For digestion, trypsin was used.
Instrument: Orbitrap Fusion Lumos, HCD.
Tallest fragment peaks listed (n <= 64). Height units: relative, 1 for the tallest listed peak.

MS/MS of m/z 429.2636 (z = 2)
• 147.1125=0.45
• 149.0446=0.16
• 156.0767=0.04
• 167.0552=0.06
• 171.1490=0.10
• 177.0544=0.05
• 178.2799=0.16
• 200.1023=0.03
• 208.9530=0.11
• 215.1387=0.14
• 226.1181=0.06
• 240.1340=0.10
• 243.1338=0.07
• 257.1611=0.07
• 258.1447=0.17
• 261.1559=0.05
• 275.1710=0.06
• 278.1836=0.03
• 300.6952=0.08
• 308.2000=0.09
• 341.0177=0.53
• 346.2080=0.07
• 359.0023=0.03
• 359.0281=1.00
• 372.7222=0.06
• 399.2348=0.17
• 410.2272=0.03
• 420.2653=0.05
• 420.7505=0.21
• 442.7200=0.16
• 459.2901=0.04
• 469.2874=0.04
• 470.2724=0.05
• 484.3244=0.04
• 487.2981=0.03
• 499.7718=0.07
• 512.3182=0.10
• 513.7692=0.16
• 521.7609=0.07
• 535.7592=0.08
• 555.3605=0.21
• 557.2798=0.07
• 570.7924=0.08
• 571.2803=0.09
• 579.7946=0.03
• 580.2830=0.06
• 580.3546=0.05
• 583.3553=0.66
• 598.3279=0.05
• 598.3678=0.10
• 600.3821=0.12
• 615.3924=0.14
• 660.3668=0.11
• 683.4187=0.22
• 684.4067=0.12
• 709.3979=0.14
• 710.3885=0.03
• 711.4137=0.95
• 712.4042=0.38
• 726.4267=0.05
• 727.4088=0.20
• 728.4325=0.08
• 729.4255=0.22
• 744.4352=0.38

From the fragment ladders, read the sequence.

The precursor has m/z 429.2636 and charge 2+, which gives a neutral mass of 856.513 Da.

y series | from C-terminus | start H2O + H+ (19.018):
y1 147.1125: +128.0947 = K
y2 275.1710: +128.0585 = Q
y3 346.2080: +71.0370 = A
y4 459.2901: +113.0821 = L/I
y5 615.3924: +156.1023 = R
y6 744.4352: +129.0428 = E
Subtracting the last y ion from MH+: 113.08 = L/I

b ladder, starting at 1.007 for a proton, read from the N-terminus:
b2 243.1338: +242.1265 = possibly E + L/I, or K + N
b3 399.2348: +156.1010 = R
b4 512.3182: +113.0834 = L/I
b5 583.3553: +71.0371 = A
b6 711.4137: +128.0584 = Q
(MH+ - H2O) less the final b ion: 128.10 = K

Result: IERLAQK, 856.513 Da (calculated). The masses do not tell L from I, so that choice is not read from the ladders.

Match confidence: 99%
Fragment matches: 147.1125 [y1], 275.1710 [y2], 346.2080 [y3], 459.2901 [y4], 615.3924 [y5], 308.2000 [y5²⁺], 744.4352 [y6], 372.7222 [y6²⁺], 243.1338 [b2], 399.2348 [b3], 512.3182 [b4], 583.3553 [b5], 711.4137 [b6], 257.1611 [y2-H2O], 258.1447 [y2-NH3], 598.3678 [y5-NH3], 726.4267 [y6-H2O], 727.4088 [y6-NH3], 215.1387 [a2], 484.3244 [a4], 555.3605 [a5], 683.4187 [a6], 420.7505 [prec-NH3²⁺], 200.1023 [internal AQ], 469.2874 [internal RLAQ], 470.2724 [internal ERLA]